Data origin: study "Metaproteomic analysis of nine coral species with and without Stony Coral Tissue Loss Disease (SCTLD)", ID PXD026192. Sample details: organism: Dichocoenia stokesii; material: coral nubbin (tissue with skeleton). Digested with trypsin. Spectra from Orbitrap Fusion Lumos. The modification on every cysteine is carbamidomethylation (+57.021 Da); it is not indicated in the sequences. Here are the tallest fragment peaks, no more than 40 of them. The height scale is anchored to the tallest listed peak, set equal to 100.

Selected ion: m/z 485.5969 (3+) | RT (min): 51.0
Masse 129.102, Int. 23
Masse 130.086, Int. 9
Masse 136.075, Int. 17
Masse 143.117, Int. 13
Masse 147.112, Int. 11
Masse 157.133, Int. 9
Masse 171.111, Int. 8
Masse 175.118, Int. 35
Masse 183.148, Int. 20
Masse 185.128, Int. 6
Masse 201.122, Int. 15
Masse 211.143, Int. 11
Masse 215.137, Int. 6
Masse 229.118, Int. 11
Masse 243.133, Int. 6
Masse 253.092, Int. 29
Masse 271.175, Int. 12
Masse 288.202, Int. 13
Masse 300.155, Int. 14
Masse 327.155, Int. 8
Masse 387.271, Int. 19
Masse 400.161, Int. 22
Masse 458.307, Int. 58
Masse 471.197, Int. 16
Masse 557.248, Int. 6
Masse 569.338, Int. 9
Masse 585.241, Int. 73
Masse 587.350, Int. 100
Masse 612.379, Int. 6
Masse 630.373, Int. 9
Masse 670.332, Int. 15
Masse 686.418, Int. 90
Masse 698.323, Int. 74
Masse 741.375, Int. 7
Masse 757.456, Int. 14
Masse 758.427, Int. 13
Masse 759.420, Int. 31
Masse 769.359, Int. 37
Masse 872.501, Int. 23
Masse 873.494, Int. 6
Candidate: DHFANLAVEAVLR (0.99)
Modifications: none
Calculated mass: 1453.7678 Da
Precursor mass error: +0.8 ppm
Share of listed intensity explained: 77%
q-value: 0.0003
Fragment ions: 143.117 AV-CO internal; 157.133 LA-CO internal; 171.111 AV internal; 175.118 y_1; 185.128 LA internal; 201.122 VE-CO internal; 229.118 VE internal; 253.092 b_2; 271.175 y_2-NH3; 288.202 y_2; 300.155 AVE internal; 387.271 y_3; 400.161 b_3; 458.307 y_4; 471.197 b_4; 557.248 a_5; 569.338 y_5-H2O; 585.241 b_5; 587.350 y_5; 670.332 a_6; 686.418 y_6; 698.323 b_6; 757.456 y_7; 769.359 b_7